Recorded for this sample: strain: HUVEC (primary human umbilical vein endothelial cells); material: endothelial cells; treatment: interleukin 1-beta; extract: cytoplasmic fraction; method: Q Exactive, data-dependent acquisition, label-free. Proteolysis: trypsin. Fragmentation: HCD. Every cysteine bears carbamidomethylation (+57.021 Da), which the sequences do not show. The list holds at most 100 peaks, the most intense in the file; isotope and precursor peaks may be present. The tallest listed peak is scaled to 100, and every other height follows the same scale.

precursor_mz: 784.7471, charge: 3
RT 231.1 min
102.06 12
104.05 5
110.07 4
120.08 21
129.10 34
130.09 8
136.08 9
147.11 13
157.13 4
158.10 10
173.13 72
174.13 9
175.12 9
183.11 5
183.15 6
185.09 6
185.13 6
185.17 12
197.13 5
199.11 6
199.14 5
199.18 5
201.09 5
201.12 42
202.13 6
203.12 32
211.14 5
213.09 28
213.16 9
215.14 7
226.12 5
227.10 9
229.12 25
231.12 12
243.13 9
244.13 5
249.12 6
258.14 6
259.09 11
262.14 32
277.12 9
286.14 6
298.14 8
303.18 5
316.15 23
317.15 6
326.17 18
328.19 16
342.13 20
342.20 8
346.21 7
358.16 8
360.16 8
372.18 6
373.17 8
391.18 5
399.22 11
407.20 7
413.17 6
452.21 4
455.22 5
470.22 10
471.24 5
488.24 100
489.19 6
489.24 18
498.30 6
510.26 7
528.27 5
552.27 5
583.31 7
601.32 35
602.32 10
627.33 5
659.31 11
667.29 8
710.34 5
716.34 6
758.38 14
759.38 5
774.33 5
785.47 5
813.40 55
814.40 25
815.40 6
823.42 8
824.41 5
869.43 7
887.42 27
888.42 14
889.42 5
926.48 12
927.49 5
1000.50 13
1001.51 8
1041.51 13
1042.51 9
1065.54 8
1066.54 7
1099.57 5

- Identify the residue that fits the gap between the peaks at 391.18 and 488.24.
  The gap is 97.06, which matches proline (P), residue mass 97.05.

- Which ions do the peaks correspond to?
  y1 +K	147.11
y2 +D	262.14
y3 +E	391.18
y4 +P	488.24
y5 +L	601.32
y6 +D	716.34
y7 +P	813.40
y7++	407.20
y8 +L	926.48
y9 +D	1041.51
y11++ +VL	627.33
b2 +MV	231.12
b3 +E	360.16
b6 +EIG	659.31
b7 +V	758.38
b8 +E	887.42
b9 +L	1000.50
b10 +V	1099.57
y1-H2O	129.10
y1-NH3	130.09
y2-H2O	244.13
y3-H2O	373.17
y4-H2O	470.22
y5-H2O	583.31
a2	203.12
int. GVE	286.14
int. DLP	326.17
int. VLD	328.19
int. PED	342.13
int. VEL	342.20
int. VEE	358.16
int. EEI	372.18
int. EIGV	399.22
int. PDLPE	552.27
imm(E)	102.06
imm(M)	104.05
y4 isotope	489.24
b7 isotope	759.38
y7 isotope	814.40
y7 2nd isotope	815.40
b8 isotope	888.42
b8 2nd isotope	889.42
y8 isotope	927.49
b9 isotope	1001.51
y9 isotope	1042.51

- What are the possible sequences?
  {"MVEEIGVELVVLDLPDLPEDK": "confident"}

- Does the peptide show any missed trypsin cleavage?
  None present.

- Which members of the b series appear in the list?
  b2, b3, b6, b7, b8, b9 and b10.